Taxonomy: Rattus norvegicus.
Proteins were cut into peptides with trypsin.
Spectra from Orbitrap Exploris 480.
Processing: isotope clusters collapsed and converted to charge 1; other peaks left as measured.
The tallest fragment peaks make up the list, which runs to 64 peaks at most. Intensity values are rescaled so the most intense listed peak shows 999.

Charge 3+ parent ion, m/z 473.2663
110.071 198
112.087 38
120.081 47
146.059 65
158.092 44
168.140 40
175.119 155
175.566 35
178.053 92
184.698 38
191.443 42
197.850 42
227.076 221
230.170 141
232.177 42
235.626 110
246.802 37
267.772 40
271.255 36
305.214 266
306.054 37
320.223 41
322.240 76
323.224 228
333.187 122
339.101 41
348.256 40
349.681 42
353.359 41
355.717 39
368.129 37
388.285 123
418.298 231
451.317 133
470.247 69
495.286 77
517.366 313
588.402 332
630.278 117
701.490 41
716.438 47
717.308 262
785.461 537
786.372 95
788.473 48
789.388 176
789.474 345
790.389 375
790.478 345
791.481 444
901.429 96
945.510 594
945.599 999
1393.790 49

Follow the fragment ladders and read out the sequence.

Converting the precursor at m/z 473.2663 (3+) to neutral mass gives 1416.777 Da.

y series (read from the C-terminus; start 19.018, water plus a proton):
y1 175.119: +156.101 = R
y3 333.187: +158.068 = a gap that fits A + S, or G + T (order open)
y4 470.247: +137.060 = H
y5 630.278: +160.031 = C(+57.02)
y6 717.308: +87.030 = S
y8 901.429: +184.121 = a gap that fits A + L/I (order open)
Last y ion to whole peptide (MH+): 516.36 = a gap that fits L/I + V, after taking off the terminal +304.21 (order open)

b series, N-terminal end first, starting from the mass of a proton (1.007):
b1 418.298: +417.291 = L/I with the terminal +304.21
b2 517.366: +99.068 = V
b3 588.402: +71.036 = A
b4 701.490: +113.088 = L/I

These singly charged ions give only part of the sequence: [+304.2071]-LVALSC[+57.0215]H<gap 158.068>R. Read L as L or I.

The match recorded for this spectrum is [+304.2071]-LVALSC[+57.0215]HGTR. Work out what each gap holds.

158.068 = GT (calculated 158.069)
Peptide mass: 1416.783 Da (calculated).

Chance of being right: 0.99
Peak assignments: 110.071 Imm-H; 112.087 Imm-R-17; 158.092 y(1)-17; 175.119 y(1); 235.626 y(4)^2+; 305.214 intact tag; 333.187 y(3); 418.298 b(1); 470.247 y(4); 517.366 b(2); 588.402 b(3); 630.278 y(5); 701.490 b(4); 717.308 y(6); 901.429 y(8)